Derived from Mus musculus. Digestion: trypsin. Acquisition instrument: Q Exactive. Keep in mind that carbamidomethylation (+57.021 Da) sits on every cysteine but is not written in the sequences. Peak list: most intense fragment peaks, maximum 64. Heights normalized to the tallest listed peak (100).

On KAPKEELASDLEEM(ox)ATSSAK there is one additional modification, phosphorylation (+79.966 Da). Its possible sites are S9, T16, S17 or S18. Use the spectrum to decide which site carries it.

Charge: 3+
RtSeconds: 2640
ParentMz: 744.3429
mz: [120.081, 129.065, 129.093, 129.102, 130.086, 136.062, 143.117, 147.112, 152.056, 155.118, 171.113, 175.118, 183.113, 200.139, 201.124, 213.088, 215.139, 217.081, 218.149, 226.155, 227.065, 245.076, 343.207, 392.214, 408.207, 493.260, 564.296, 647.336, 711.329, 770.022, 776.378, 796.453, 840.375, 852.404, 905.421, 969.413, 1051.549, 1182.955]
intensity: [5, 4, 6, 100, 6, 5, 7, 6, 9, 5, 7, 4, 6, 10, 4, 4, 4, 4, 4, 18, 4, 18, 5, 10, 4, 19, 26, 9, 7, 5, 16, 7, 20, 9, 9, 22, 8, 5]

The modification is on S9: KAPKEELAS(ph)DLEEM(ox)ATSSAK. S9 fits y6 at 564.296, y8 at 840.375 and y9 at 969.413; the alternative, T16, fails to. What is seen for y6 at 564.296, y8 at 840.375 and y9 at 969.413 fits S9 and does not fit S17. Checked against y6 at 564.296, y8 at 840.375 and y9 at 969.413: S9 fits, no fit for S18.

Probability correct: 99%
Ion assignments:
y1 +K: 147.112
y2 +A: 218.149
y4 +SS: 392.214
y5 +T: 493.260
y6 +A: 564.296
y7 +M(ox): 711.329
y8 +E: 840.375
y9 +E: 969.413
b2 +KA: 200.139
b7: 796.453
y1-H2O: 129.102
y1-NH3: 130.086
y2-NH3: 201.124
y8-CH4SO: 776.378
y9-CH4SO: 905.421
b2-NH3: 183.113
b10-H3PO4: 1051.549
b12-H3PO4++: 647.336